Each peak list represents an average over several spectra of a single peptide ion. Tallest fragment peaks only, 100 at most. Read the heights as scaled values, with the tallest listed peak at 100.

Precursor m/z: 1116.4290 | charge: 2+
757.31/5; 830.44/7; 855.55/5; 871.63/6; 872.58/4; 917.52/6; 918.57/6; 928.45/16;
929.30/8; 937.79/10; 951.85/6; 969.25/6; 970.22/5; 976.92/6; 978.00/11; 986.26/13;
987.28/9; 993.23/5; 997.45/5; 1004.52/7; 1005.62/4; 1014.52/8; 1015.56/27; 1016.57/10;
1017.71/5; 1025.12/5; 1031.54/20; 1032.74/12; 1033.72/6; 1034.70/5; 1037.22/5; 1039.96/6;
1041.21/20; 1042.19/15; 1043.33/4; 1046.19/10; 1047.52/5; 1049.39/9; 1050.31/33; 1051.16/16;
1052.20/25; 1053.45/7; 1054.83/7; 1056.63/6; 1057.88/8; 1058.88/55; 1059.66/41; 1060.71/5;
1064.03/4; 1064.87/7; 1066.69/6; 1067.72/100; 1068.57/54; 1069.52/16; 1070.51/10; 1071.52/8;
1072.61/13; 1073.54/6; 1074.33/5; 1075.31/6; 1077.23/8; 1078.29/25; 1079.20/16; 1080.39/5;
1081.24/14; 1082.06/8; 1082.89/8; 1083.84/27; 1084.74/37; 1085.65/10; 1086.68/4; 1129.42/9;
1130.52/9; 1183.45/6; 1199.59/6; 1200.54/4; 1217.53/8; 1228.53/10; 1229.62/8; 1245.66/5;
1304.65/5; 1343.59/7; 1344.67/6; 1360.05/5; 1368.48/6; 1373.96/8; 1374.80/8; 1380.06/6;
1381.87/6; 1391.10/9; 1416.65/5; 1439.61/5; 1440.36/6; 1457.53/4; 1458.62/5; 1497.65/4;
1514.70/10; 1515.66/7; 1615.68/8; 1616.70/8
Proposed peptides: {"MENQNTGNDVNSGNS(+79.97)ENAEK": 0.99}
PTMs: phosphorylation on S15
Chemical formula: C81H131N28O42PS
Bond coverage: 6 of 19
Annotated peaks: y8 (928.45); y9 (1015.56); y10 (1129.42); y11 (1228.53); y14 (1514.70); y15 (1615.68); b9 (1004.52); b11 (1217.53); b12 (1304.65); y8-H3PO4 (830.44); y9-H3PO4 (917.52); y9-H2O (997.45); y10-H3PO4 (1031.54); y12-H3PO4 (1245.66); y13-H2O (1439.61); y14-H3PO4 (1416.65); y14-NH3 (1497.65); b11-H2O (1199.59); b14-NH3 (1458.62); precursor-H3PO4²⁺ (1067.72); y8 iso1 (929.30); b9 iso1 (1005.62); y9 iso1 (1016.57); y11 iso1 (1229.62); y14 iso1 (1515.66); y15 iso1 (1616.70)

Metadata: Species sampled: Plasmodium falciparum. Method used for fragmentation: CID. MS2 resolution: low (0.5 m/z tolerance).